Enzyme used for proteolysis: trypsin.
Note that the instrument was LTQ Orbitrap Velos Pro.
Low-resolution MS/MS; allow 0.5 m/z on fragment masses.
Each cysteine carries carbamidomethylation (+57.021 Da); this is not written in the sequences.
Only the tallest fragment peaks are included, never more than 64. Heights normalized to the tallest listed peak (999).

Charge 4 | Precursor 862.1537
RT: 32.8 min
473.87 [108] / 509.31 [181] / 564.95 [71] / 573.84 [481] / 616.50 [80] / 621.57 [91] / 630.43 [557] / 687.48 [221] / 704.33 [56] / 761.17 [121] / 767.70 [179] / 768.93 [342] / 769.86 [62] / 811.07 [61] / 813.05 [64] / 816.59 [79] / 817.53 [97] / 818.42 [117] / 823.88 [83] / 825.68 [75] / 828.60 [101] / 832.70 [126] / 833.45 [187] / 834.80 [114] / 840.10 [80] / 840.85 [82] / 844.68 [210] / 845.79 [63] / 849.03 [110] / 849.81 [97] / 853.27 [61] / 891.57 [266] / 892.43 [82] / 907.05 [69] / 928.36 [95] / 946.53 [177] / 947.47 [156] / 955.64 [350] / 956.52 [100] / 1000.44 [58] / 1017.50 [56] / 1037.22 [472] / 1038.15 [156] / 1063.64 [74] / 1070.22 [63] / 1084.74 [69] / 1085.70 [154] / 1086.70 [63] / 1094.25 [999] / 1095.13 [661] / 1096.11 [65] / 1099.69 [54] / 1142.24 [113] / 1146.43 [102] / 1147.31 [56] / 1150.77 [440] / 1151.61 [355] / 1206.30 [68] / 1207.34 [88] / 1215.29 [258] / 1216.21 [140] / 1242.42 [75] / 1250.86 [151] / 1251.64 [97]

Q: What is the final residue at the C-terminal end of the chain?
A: Residue: lysine (K).

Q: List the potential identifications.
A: GHHEVGSGGQAEINYQFNSLLHAADDM[+15.9949]QLYK - 0.99

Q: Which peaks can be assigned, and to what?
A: 473.87 -> b(10)^2, 509.31 -> b(11)^2, 573.84 -> b(12)^2, 630.43 -> b(13)^2, 687.48 -> b(14)^2, 704.33 -> b(7), 761.17 -> y(13)^2 or b(8), 767.70 -> y(19)^3, 768.93 -> b(15)^2, 818.42 -> b(9), 823.88 -> b(16)-H2O^2, 891.57 -> y(15)^2, 928.36 -> y(7), 946.53 -> b(10), 955.64 -> y(16)^2, 1000.44 -> b(11)-NH3, 1017.50 -> b(11), 1037.22 -> y(17)^2, 1063.64 -> b(20)^2, 1094.25 -> y(18)^2, 1146.43 -> b(12), 1147.31 -> b(12)+i, 1150.77 -> y(19)^2, 1206.30 -> y(20)-H2O^2, 1215.29 -> y(20)^2 or b(23)-H2O^2, 1250.86 -> y(21)^2 or b(24)-H2O^2

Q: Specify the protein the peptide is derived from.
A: Glutamine synthetase (glnA1, P9WN39), residues 216 to 246.